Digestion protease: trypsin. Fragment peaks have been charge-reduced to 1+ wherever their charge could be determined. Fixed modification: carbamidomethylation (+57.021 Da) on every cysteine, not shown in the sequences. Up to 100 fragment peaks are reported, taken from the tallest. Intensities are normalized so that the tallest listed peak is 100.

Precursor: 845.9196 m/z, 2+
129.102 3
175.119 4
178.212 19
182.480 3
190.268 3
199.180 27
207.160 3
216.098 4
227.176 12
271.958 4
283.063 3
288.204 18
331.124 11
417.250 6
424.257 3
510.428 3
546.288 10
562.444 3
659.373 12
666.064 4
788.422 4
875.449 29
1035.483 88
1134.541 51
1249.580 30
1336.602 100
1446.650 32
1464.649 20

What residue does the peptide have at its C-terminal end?
R (arginine).

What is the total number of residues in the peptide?
Its length is 14 residues.

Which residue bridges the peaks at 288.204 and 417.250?
Here the gap is 129.046, a match for glutamate (E) with its residue mass of 129.043.

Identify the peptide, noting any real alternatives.
LLQSDVCSELEELR
Match confidence: confident, 99%

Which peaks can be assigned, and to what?
175.119 y1, 199.180 a2, 216.098 internal-QS, 227.176 b2, 288.204 y2, 331.124 internal-QSD, 417.250 y3, 424.257 b4-H2O, 546.288 y4, 659.373 y5, 788.422 y6, 875.449 y7, 1035.483 y8, 1134.541 y9, 1249.580 y10, 1336.602 y11, 1446.650 y12-H2O, 1464.649 y12

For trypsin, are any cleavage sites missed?
It has none.

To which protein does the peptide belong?
SFRICE_017331 (SFRICE_017331, A0A2H1VYE5, Spodoptera frugiperda), residues 314 to 327; it is shared, with other genes numbering 3.